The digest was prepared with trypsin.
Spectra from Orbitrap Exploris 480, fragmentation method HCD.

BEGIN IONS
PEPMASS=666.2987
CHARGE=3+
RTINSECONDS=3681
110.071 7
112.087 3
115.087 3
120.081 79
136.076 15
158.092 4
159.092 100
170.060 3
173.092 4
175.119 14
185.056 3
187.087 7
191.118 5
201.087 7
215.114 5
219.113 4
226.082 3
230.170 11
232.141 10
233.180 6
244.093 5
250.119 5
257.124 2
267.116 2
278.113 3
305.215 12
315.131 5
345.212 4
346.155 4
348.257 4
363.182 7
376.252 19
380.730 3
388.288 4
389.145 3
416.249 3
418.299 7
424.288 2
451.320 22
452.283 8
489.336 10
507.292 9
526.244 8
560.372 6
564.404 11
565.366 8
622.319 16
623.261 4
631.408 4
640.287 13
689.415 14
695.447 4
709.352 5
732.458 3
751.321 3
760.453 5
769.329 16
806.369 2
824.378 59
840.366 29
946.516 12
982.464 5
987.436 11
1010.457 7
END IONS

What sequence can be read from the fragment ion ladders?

The precursor m/z of 666.2987 at charge 3+ translates to a neutral mass of 1995.874 Da.

Stepping through the y ions from the C-terminus, beginning from water plus a proton (19.018):
y1 175.119: +156.101 = R
y2 232.141: +57.022 = G
y3 363.182: +131.041 = M
y4 526.244: +163.062 = Y
y5 640.287: +114.043 = N
y6 769.329: +129.042 = E
y7 840.366: +71.037 = A
y8 987.436: +147.070 = F
Final y -> MH+: 1009.45 = a stretch of undetermined residues

In the b series, reading runs from the N-terminus and begins at a proton (1.007):
b1 376.252: +375.245 = A with the terminal +304.21
b2 507.292: +131.040 = M
b3 622.319: +115.027 = D
b4 709.352: +87.033 = S
b5 824.378: +115.026 = D
b6 1010.457: +186.079 = W

For the matched peptide, [TMTpro]-AMDSDWFAENYMGR, the calculated mass is 1995.878 Da.

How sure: 99%
Peaks accounted for: 159.092 immonium W; 120.081 immonium F; 824.378 b(5); 840.366 y(7); 376.252 b(1); 622.319 b(3); 769.329 y(6); 136.076 immonium Y; 175.119 y(1); 640.287 y(5); 305.215 cleaved tag; 987.436 y(8); 232.141 y(2); 507.292 b(2); 526.244 y(4); 363.182 y(3); 201.087 int. AE; 1010.457 b(6); 191.118 int. FA-CO; 315.131 int. AEN; 250.119 int. NY-CO; 244.093 int. EN; 982.464 a(6); 215.114 y(2)-NH3; 709.352 b(4); 158.092 y(1)-NH3; 219.113 int. FA; 173.092 int. AE-CO; 348.257 a(1); 623.261 y(5)-NH3; 346.155 y(3)-NH3; 112.087 immonium R-NH3; 389.145 int. SDW; 226.082 int. EN-H2O; 751.321 y(6)-H2O; 278.113 int. NY; 806.369 b(5)-H2O